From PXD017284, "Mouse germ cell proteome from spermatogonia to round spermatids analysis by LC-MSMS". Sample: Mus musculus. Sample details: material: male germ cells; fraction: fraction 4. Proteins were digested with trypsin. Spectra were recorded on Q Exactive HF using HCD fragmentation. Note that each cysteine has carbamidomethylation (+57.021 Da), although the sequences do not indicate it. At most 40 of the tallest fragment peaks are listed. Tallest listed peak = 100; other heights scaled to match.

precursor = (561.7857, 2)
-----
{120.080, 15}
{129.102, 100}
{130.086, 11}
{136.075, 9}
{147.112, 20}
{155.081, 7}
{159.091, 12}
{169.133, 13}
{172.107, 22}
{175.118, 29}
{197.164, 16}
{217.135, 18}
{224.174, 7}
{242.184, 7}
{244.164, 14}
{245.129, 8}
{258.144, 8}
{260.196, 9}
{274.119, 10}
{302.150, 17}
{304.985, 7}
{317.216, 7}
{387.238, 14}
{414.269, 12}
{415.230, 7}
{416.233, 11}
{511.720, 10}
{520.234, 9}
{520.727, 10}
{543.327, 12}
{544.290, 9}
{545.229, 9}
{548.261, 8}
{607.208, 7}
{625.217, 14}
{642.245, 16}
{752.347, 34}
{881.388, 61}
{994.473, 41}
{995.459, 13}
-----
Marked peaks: 120.080 is immonium F | 175.118 is y1 | 224.174 is b2-H2O | 242.184 is b2 | 548.261 is y4 | 752.347 is y6 | 881.388 is y7 | 994.473 is y8
Interpretation: KLEGFMNQR
Assignment confidence: near certain
Alternative assignments: none found
Formula: C48H79N15O14S; Monoisotopic mass: 1121.5652 Da; Precursor error: -7.4 ppm; Share of listed intensity explained: 30%; Bond coverage: 5 of 8